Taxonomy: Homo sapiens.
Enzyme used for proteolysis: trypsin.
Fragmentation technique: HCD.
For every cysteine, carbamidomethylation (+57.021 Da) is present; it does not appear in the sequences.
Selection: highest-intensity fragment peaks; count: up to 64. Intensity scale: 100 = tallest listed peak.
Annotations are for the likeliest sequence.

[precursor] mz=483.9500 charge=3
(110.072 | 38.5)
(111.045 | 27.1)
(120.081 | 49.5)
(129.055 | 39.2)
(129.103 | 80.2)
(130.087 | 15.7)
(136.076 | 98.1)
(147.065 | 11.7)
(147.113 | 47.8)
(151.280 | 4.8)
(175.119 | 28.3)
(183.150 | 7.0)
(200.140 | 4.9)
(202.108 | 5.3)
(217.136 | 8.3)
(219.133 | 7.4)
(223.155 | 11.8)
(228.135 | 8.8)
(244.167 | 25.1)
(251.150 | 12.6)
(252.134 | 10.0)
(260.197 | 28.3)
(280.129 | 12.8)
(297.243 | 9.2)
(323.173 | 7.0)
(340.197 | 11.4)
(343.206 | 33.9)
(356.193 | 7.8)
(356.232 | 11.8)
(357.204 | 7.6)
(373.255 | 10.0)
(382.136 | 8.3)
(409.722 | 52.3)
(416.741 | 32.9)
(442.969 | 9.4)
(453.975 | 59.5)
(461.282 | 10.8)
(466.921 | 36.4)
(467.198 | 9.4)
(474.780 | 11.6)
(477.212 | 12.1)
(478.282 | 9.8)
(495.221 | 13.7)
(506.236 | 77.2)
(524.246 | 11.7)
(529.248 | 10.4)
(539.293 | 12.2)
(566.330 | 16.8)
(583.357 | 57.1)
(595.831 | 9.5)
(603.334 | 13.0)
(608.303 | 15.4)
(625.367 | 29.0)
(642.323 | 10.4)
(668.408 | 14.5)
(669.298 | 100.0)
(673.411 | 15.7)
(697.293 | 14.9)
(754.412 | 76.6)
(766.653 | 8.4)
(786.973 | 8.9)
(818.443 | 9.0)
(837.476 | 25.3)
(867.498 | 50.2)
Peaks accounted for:
* 110.072 = imm(H)
* 129.103 = y1-H2O+
* 130.087 = y1-NH3+
* 147.113 = y1+
* 260.197 = y2+
* 356.193 = internal-VQQ
* 356.232 = b3+
* 382.136 = internal-EN[Deamidated]H
* 474.780 = y8-H2O++
* 478.282 = p-NH3+++
* 495.221 = internal-IEN[Deamidated]H
* 539.293 = b9++
* 566.330 = b5-NH3+
* 583.357 = b5+
* 595.831 = b10++
* 603.334 = y10-NH3++
* 625.367 = y5+
* 754.412 = y6+
* 867.498 = y7+
Possible sequences:
* KVQQVIEN[Deamidated]HILK (confidence 90%)
Calculated mass: 1448.8351 Da | Bonds covered: 7 of 11 | From protein: DNA-binding protein RFXANK (RFXANK, O14593) | Position in protein: 237-248 | Precursor neutral mass: 1448.828 Da